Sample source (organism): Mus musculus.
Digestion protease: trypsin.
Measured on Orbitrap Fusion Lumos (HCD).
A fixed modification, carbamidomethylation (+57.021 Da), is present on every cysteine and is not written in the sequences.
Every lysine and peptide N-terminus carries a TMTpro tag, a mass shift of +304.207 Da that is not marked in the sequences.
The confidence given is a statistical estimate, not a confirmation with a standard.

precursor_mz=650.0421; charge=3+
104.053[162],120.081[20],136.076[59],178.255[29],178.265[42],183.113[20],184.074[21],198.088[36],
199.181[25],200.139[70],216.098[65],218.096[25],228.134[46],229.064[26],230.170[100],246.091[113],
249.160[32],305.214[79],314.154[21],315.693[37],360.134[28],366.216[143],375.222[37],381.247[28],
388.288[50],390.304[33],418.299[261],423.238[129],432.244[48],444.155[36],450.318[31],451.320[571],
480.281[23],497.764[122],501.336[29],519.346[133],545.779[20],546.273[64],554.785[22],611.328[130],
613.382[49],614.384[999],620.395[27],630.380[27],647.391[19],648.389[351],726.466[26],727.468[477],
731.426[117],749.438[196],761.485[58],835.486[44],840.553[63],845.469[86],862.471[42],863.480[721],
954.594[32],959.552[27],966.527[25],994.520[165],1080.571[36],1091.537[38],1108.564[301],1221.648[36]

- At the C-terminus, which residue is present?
  It is lysine (K).

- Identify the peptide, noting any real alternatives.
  {"ITETNMNIIYK": "confident"}

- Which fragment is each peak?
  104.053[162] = immonium M,120.081[20] = unassigned,136.076[59] = immonium Y,178.255[29] = unassigned,178.265[42] = unassigned,183.113[20] = unassigned,184.074[21] = unassigned,198.088[36] = int TN-H2O,
199.181[25] = unassigned,200.139[70] = int NI-CO,216.098[65] = int TN,218.096[25] = int NM-CO,228.134[46] = int NI,229.064[26] = unassigned,230.170[100] = unassigned,246.091[113] = int NM,
249.160[32] = unassigned,305.214[79] = cleaved tag,314.154[21] = unassigned,315.693[37] = unassigned,360.134[28] = int NMN,366.216[143] = unassigned,375.222[37] = unassigned,381.247[28] = unassigned,
388.288[50] = unassigned,390.304[33] = a1,418.299[261] = b1,423.238[129] = unassigned,432.244[48] = unassigned,444.155[36] = unassigned,450.318[31] = unassigned,451.320[571] = y1,
480.281[23] = unassigned,497.764[122] = unassigned,501.336[29] = b2-H2O,519.346[133] = b2,545.779[20] = unassigned,546.273[64] = unassigned,554.785[22] = unassigned,611.328[130] = unassigned,
613.382[49] = unassigned,614.384[999] = y2,620.395[27] = a3,630.380[27] = b3-H2O,647.391[19] = unassigned,648.389[351] = b3,726.466[26] = unassigned,727.468[477] = y3,
731.426[117] = b4-H2O,749.438[196] = b4,761.485[58] = unassigned,835.486[44] = a5,840.553[63] = y4,845.469[86] = b5-H2O,862.471[42] = unassigned,863.480[721] = b5,
954.594[32] = y5,959.552[27] = unassigned,966.527[25] = a6,994.520[165] = b6,1080.571[36] = a7,1091.537[38] = b7-NH3,1108.564[301] = b7,1221.648[36] = b8